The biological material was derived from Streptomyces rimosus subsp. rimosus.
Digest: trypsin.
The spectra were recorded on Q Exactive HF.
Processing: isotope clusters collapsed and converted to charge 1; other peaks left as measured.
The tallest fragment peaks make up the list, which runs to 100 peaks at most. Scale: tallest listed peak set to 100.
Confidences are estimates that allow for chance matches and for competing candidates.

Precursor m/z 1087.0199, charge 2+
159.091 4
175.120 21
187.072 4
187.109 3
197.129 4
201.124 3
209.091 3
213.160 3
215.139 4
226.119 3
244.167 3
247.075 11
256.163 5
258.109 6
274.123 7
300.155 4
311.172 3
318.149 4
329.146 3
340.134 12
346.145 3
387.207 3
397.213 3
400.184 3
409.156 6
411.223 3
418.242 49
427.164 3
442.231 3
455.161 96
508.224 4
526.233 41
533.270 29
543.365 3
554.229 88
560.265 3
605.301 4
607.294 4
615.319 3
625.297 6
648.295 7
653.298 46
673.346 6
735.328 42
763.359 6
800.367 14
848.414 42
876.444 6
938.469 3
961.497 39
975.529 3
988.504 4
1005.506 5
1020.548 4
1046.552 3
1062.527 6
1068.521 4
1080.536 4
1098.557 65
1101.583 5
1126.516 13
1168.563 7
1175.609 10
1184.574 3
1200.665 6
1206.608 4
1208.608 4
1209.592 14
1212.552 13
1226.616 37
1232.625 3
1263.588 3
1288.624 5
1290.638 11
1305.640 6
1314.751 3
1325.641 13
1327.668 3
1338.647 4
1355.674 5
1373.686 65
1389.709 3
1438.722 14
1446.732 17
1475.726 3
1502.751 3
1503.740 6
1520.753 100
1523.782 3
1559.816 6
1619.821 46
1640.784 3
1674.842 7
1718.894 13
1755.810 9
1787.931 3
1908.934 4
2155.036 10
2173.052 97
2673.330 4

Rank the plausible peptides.
- (pyro)-QPMDVVFFQHLISDDGSVR 99%

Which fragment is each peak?
1520.75 is y13+, 2173.05 is precursor+, 455.16 is b4+, 554.23 is b5+, 1098.56 is y10+, 1373.69 is y12+, 418.24 is y4+, 653.30 is b6+, 1619.82 is y14+, 735.33 is y7+, 848.41 is y8+, 526.23 is a5+, 961.50 is y9+, 1226.62 is y11+, 533.27 is y5+, 175.12 is y1+, 800.37 is b7+, 1438.72 is b12+, 1209.59 is y11-NH3+, 1325.64 is b11+, 1212.55 is b10+, 1718.89 is y15+, 340.13 is b3+, 247.08 is MD internal, 1755.81 is b15+, 648.30 is y6+, 1503.74 is y13-NH3+, 1355.67 is y12-H2O+, 1080.54 is y10-H2O+, 605.30 is y11-NH3++, 1208.61 is y11-H2O+, 187.11 is SV internal, 346.15 is MDV internal, 427.16 is a4+, 201.12 is IS internal, 1502.75 is y13-H2O+, 1640.78 is b14+, 209.09 is b2+, 560.27 is FFQH internal